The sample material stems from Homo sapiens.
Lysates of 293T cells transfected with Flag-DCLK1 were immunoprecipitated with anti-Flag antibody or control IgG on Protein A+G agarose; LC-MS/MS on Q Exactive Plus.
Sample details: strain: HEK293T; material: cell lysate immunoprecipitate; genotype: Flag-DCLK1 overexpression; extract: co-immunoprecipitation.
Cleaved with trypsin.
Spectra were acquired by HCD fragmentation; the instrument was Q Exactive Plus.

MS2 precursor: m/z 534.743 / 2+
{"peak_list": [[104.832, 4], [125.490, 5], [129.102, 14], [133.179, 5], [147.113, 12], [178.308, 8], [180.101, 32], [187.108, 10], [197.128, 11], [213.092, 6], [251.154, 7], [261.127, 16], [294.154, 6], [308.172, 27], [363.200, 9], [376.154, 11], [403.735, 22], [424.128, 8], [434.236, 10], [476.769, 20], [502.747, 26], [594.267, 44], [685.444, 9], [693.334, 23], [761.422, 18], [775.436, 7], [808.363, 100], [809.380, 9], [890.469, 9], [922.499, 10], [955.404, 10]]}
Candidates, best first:
- LM[+15.9949]DVC[+57.0215]ATSR, 0.99
PTMs: oxidation on M2 and carbamidomethylation on C5 | Molecular formula: C41H73N13O16S2 | Calculated mass: 1067.4740 Da | Cleavages seen: 6 of 8 | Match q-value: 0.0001 | From protein: Cyclin-dependent kinase 4 (CDK4, P11802) | Species: Homo sapiens | Neutral mass: 1067.471 Da
Annotation: 808.363 is y7+, 594.267 is y5+, 502.747 is precursor-CH4SO++, 693.334 is y6+, 261.127 is b2+, 376.154 is b3+, 197.128 is b2-CH4SO+, 955.404 is y8+, 434.236 is y4+, 363.200 is y3+